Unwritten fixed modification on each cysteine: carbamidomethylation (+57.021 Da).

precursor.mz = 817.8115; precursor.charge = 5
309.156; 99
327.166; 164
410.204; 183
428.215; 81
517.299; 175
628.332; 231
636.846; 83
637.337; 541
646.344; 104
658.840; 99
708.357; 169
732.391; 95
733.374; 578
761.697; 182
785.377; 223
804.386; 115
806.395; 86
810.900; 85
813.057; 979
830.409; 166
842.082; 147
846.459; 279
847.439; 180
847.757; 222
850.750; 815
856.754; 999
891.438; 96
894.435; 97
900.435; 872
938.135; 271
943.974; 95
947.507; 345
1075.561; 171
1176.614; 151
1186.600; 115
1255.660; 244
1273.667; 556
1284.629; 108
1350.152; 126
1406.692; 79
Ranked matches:
1. EGRVISHAISEHVEDAGVHSGDATLMLPTQTISQ(deam)GAIEK - 0.90
Mods: deamidation on Q34
Chemical formula: C173H282N50O62S
Mass error: +1.0 ppm
Intensity explained: 70%
Bond coverage: 17 of 38
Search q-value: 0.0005
Protein match: Carbamoyl-phosphate synthase [ammonia], mitochondrial (Cps1, Q8C196)
Protein positions: 1184-1222
Organism: Mus musculus
Measured neutral mass: 4084.021 Da
Residues whose order the peaks leave open: E1-H12, V13-E14, A16-G17, H19-D22, T24-L25, G35-K39
Assigned peaks: 517.30 -> y5; 646.34 -> y6; 733.37 -> y7; 846.46 -> y8; 947.51 -> y9; 1075.56 -> y10; 1176.61 -> y11; 1273.67 -> y12; 637.34 -> y12^2+; 847.76 -> y25^3+; 658.84 -> b12^2+; 830.41 -> b15^2+; 894.44 -> b17^2+; 943.97 -> b18^2+; 761.70 -> b22^3+; 785.38 -> b23^3+; 1284.63 -> b25^2+; 856.75 -> b25^3+; 1350.15 -> b26^2+; 900.44 -> b26^3+; 1406.69 -> b27^2+; 938.14 -> b27^3+; 628.33 -> y6-H2O; 1255.66 -> y12-H2O; 309.16 -> internal-PTQ-H2O; 327.17 -> internal-PTQ; 428.22 -> internal-PTQT

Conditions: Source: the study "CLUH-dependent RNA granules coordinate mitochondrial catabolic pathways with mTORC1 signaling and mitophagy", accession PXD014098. Sample from Mus musculus. The study asks how the mRNA-binding protein CLUH organises mitochondrial metabolism in liver cells in response to nutrients. Label-free proteomics compared primary hepatocytes from liver-specific Cluh knockout mice and wild-type littermates, under basal glucose-rich medium and after 2 h of HBSS starvation. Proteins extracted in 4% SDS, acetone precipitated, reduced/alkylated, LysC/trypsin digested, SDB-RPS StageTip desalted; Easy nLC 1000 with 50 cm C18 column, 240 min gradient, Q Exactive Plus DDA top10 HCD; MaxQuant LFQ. Recorded for this sample: material: primary hepatocytes; genotype: liver-specific Cluh knockout. Proteins were subjected to digestion with trypsin. For these spectra the fragmentation method was HCD.